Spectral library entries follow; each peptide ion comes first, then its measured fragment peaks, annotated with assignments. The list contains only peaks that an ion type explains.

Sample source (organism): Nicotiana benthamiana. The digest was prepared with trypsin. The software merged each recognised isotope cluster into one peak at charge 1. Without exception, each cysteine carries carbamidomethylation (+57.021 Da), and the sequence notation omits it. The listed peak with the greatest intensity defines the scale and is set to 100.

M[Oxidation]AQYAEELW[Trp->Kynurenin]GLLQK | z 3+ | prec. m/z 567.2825
558.36  100 y5+
748.44  73 y6+
102.05  71 imm. E
839.32  46 b7+
510.20  41 b4+
581.24  39 b5+
710.28  37 b6+
347.14  37 b3+
136.08  31 imm. Y
147.11  26 y1+
388.26  25 y3+
275.17  23 y2+
258.14  23 y2-NH3+
191.08  22 a2+
861.52  22 y7+
731.42  21 y6-NH3+
101.07  17 imm. Q
501.34  15 y4+
129.10  15 y1-H2O+
130.09  13 y1-NH3+
242.15  12 internal LQ
219.08  11 b2+
990.56  11 y8+
775.33  10 b7-CH4SO+
972.55  10 y8-H2O+
257.16  10 y2-H2O+
259.09  10 internal EE
241.08  9 internal EE-H2O
821.31  8 b7-H2O+
201.09  8 internal AE
517.24  8 b5-CH4SO+
482.21  7 a4+
171.11  7 internal GL
143.12  7 internal GL-CO
Match confidence: 0.90

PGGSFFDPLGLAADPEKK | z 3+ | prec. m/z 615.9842
708.30  100 b7+
928.51  82 y9+
501.30  59 y4+
758.40  57 y7+
975.46  50 b10+
805.35  39 b8+
1138.64  36 y11+
687.37  29 y6+
871.49  18 y8+
593.27  14 b6+
275.21  12 y2+
690.29  12 b7-H2O+
1041.59  11 y10+
1748.88  11 y17+
355.20  10 internal PEK
918.43  10 b9+
120.08  10 imm. F
446.20  10 b5+
183.15  9 internal PL-CO
1088.54  8 b11+
129.10  8 y1-H2O+
957.44  7 b10-H2O+
1253.67  7 y12+
268.17  6 internal PLG
143.12  6 internal LG-CO
155.08  5 b2+
299.13  5 b4+
428.19  5 b5-H2O+
227.10  4 internal PE
147.11  4 y1+
212.10  4 b3+
263.10  4 internal FD
1691.86  4 y16+
1400.74  4 y13+
211.14  4 internal PL
565.28  4 a6+
171.11  3 internal LG
418.21  3 a5+
242.15  3 y4-H2O++
1345.64  3 b14+
575.26  2 b6-H2O+
1159.58  2 b12+
281.12  2 b4-H2O+
127.09  2 a2+
1547.81  2 y14+
130.09  2 y1-NH3+
910.50  2 y9-H2O+
483.29  2 y4-H2O+
381.25  2 internal PLGL
410.17  2 internal FFD
258.11  2 internal AAD
470.22  2 internal DPEK
185.13  2 internal LA
342.13  2 internal DPE
115.09  2 internal AA-CO
143.08  2 internal AA
Match confidence: 0.99